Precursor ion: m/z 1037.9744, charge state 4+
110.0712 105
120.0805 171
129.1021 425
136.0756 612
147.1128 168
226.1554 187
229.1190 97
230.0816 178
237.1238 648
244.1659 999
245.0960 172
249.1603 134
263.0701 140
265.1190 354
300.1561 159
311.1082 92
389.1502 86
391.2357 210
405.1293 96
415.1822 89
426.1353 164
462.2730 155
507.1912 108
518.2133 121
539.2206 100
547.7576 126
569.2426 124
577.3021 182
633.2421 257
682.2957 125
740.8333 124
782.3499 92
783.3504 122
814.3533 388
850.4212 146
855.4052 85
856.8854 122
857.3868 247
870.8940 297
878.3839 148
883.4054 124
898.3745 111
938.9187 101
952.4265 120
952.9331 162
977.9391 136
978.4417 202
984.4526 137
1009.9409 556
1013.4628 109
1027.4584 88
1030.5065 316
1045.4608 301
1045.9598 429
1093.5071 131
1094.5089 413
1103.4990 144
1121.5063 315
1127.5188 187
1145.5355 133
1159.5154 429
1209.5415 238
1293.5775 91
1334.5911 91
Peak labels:
244.17,y2
237.12,a2
136.08,immonium Y
1045.96,b18++
129.10,y1-H2O
1094.51,y9
265.12,b2
1030.51,y9-CH4SO
1121.51,b10-NH3
633.24,PM(ox)C(cam)LD internal
857.39,y14-H2O++
1209.54,y10
391.24,y3
226.16,y2-H2O
577.30,y5
245.10,PM(ox) internal
120.08,immonium F
147.11,y1
426.14,YM(ox)D internal
952.93,b16++
300.16,DAL internal
462.27,y4
850.42,y7
263.07,M(ox)D internal
984.45,b9-NH3
1145.54,y10-CH4SO
1093.51,b19-H2O++
547.76,y9++
740.83,b13-NH3++
883.41,b8-NH3
783.35,b7-H2O
518.21,PM(ox)C(cam)L internal
110.07,immonium H
539.22,LYM(ox)D internal
229.12,LD internal
405.13,PM(ox)C(cam) internal
311.11,YM(ox) internal
415.18,DALD internal
389.15,C(cam)LD internal
Sequences that fit:
1. TYLNGDHVTHPDFMLYDALDVVLYM(ox)DPM(ox)C(cam)LDAFPK | 85%
Matched intensity: 67% | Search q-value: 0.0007 | Protein: Glutathione S-transferase class-mu 26 kDa isozyme (P08515) | Residues: 141-175

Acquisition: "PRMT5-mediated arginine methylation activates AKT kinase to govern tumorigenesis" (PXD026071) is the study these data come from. Sample: Homo sapiens. Proteins were subjected to digestion with trypsin. MS/MS on Orbitrap Fusion Lumos, fragmentation by HCD.